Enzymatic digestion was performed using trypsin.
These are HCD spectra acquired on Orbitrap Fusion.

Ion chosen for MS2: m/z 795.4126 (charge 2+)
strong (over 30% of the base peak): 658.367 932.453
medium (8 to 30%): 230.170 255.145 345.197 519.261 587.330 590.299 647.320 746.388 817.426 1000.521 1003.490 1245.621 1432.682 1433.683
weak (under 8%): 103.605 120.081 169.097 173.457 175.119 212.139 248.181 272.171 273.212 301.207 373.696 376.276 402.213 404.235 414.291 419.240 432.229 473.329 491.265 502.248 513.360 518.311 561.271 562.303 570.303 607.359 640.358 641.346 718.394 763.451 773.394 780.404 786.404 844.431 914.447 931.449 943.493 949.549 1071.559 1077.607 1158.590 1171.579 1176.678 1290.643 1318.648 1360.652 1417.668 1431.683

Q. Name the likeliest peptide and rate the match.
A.
1. [+229.1629]-DSSAGVADAPAFPR (confident, 99%)

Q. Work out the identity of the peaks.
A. 120.081 = imm. F, 169.097 = internal AP, 175.119 = y(1), 230.170 = intact tag, 255.145 = y(2)-NH3, 272.171 = y(2), 345.197 = b(1), 402.213 = y(3)-NH3, 404.235 = a(2), 419.240 = y(3), 432.229 = b(2), 491.265 = a(3), 519.261 = b(3), 562.303 = a(4), 570.303 = y(5)-NH3, 587.330 = y(5), 590.299 = b(4), 641.346 = y(6)-NH3, 647.320 = b(5), 658.367 = y(6), 718.394 = a(6), 746.388 = b(6), 773.394 = y(7), 786.404 = precursor-H2O 2+, 817.426 = b(7), 844.431 = y(8), 914.447 = b(8)-H2O, 932.453 = b(8), 943.493 = y(9), 1000.521 = y(10), 1003.490 = b(9), 1071.559 = y(11), 1158.590 = y(12), 1171.579 = b(11), 1245.621 = y(13), 1318.648 = b(12)

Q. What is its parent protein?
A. Calcium-binding and spermatid-specific protein 1 (CABS1, Q96KC9), residues 168 to 181.

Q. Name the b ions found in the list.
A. b1, b2, b3, b4, b5, b6, b7, b8, b9, b11 and b12.